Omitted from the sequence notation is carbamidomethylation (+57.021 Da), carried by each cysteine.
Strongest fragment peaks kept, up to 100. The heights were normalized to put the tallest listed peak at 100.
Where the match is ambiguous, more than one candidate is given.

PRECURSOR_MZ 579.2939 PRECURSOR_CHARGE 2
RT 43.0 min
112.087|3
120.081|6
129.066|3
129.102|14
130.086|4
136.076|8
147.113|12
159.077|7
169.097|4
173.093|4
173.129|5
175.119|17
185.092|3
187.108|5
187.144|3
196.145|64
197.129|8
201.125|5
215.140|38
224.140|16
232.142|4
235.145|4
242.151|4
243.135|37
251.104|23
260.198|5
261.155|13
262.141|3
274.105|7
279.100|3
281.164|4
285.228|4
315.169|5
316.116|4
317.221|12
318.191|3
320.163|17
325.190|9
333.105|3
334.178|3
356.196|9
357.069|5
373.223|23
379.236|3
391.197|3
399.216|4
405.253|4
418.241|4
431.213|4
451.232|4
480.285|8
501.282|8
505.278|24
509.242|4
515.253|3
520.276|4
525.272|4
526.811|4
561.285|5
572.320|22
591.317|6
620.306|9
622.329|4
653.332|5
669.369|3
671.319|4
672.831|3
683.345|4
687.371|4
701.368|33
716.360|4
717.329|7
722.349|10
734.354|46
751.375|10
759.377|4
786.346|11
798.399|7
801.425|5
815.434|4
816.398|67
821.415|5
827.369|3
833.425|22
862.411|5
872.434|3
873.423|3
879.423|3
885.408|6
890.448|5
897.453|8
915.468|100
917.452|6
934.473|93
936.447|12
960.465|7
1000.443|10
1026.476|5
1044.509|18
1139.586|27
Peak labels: 915.468 y8 | 816.398 y7 | 215.140 a2 | 243.135 b2 | 701.368 y6 | 373.223 y3 | 572.320 y5 | 1044.509 y9 | 175.119 y1 | 356.196 y3-NH3 | 897.453 y8-H2O | 501.282 y4 | 1026.476 y9-H2O | 683.345 y6-H2O | 316.116 int DEA | 112.087 imm R-NH3
Ranking:
1) LEVDEAQPTR	99%
PTMs: none; Formula: C48H80N14O19; Monoisotopic mass: 1156.5724 Da; Matched intensity: 35%; Backbone bonds with an ion: 8 of 9; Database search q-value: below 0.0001; From protein: Glucosidase II subunit alpha (g.32594, A0A1B6GNL0); Protein positions: 94-103; Order not fixed by the main ion series: P8-T9

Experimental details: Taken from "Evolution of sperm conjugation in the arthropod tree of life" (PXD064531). Recorded for this sample: organism: Cuerna striata; material: spermatostyles (pooled from several males); extract: SDS-PAGE gel slice, in-gel tryptic digest; fraction: gel slice 2. The proteins were cleaved with trypsin. The data come from Orbitrap Fusion Lumos.